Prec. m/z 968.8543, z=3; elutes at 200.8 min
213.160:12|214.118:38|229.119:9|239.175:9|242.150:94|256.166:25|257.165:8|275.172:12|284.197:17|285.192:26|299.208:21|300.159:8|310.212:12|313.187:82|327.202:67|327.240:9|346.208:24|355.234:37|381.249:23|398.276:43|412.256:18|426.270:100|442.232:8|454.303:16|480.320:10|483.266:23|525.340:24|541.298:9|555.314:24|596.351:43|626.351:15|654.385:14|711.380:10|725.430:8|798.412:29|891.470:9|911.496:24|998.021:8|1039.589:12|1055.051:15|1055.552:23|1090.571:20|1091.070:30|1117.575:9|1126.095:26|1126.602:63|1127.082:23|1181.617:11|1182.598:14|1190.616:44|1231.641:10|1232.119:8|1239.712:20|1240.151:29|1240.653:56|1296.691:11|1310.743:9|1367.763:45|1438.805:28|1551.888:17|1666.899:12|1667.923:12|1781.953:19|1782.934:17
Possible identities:
* VAAALVEAANNVDDLAGALSKLSDLHAQK (confidence 0.99)
Modifications: none
Chemical formula: C125H210N36O43
Monoisotopic mass: 2903.5352 Da
Observed mass: 2903.541 Da
Stretches of unproven order: V1-A3, N11-V12, L19-S20, Q28-K29
Interpreted peaks: 213.160 = int(LV), 214.118 = int(NV), 229.119 = int(VE), 242.150 = b3, 256.166 = int(AAL), 275.172 = y2, 284.197 = int(ALV), 285.192 = a4, 313.187 = b4, 327.202 = int(AAAL), 346.208 = y3, 355.234 = int(AALV), 398.276 = a5, 426.270 = b5, 483.266 = y4, 525.340 = b6, 596.351 = y5, 654.385 = b7, 711.380 = y6, 798.412 = y7, 891.470 = y17 2+, 911.496 = y8, 998.021 = y19 2+, 1039.589 = y9, 1055.051 = y20 2+, 1055.552 = y20 2+ 13C, 1090.571 = y21 2+, 1091.070 = y21 2+ 13C, 1117.575 = y22-NH3 2+, 1126.095 = y22 2+, 1126.602 = y22 2+ 13C, 1181.617 = y23-H2O 2+, 1190.616 = y23 2+, 1231.641 = y24-NH3 2+, 1239.712 = y11, 1240.151 = y24 2+, 1240.653 = y24 2+ 13C, 1296.691 = y25 2+, 1310.743 = y12, 1367.763 = y13, 1438.805 = y14, 1551.888 = y15, 1666.899 = y16, 1781.953 = y17

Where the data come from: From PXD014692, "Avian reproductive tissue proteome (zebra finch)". Derived from Taeniopygia guttata. Experimental condition: run type: fraction series; extract: RIPA buffer protein extract, SDS-PAGE in-gel tryptic digest. The protease used was trypsin. Fragmentation was carried out by HCD, with Q Exactive as the instrument.